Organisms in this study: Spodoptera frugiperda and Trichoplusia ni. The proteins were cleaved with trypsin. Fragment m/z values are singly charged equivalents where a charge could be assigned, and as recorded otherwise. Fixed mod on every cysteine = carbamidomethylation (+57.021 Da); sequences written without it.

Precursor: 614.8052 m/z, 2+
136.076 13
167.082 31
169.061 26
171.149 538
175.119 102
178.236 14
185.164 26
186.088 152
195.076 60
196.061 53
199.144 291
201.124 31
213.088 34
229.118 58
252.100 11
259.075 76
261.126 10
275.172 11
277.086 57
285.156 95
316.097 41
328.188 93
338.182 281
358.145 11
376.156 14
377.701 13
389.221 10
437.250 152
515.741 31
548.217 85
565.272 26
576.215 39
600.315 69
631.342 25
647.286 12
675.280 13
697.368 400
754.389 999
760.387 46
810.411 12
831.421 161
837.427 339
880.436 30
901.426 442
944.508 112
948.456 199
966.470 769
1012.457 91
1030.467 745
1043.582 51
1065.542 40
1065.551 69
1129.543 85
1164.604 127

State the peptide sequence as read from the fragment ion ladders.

With a charge of 2+, the precursor at m/z 614.8052 amounts to 1227.596 Da as a neutral molecule.

From a start of water plus a proton (19.018), the y ions read from the C-terminal end:
y1 175.119: +156.101 = R
y2 338.182: +163.063 = Y
y3 437.250: +99.068 = V
y4 600.315: +163.065 = Y
y5 697.368: +97.053 = P
y6 754.389: +57.021 = G
y7 901.426: +147.037 = M(+15.99)
y8 1030.467: +129.041 = E
y9 1129.543: +99.076 = V
MH+ exceeds the last y ion by 99.06, corresponding to V

b-ion series, N-terminus onward, starting at 1.007 (a proton):
b2 199.144: +198.137 = tentatively V + V
b3 328.188: +129.044 = E

Result: VVEM[Oxidation]GPYVYR, 1227.596 Da (calculated).

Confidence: 0.99
Assigned peaks: y1 +R = 175.12 | y2 +Y = 338.18 | y3 +V = 437.25 | y4 +Y = 600.32 | y5 +P = 697.37 | y6 +G = 754.39 | y6(2+) = 377.70 | y7 +M[Oxidation] = 901.43 | y8 +E = 1030.47 | y8(2+) = 515.74 | y9 +V = 1129.54 | y9(2+) = 565.27 | b2 +VV = 199.14 | b3 +E = 328.19 | y7-CH4SO = 837.43 | y8-CH4SO = 966.47 | y8-H2O = 1012.46 | y9-CH4SO = 1065.54 | a2 = 171.15 | int(VE-CO) = 201.12 | int(VE) = 229.12 | int(EM[Oxidation]-H2O) = 259.08 | int(PY) = 261.13 | int(EM[Oxidation]) = 277.09 | int(VEM[Oxidation]-H2O) = 358.15 | int(VEM[Oxidation]) = 376.16 | immonium Y = 136.08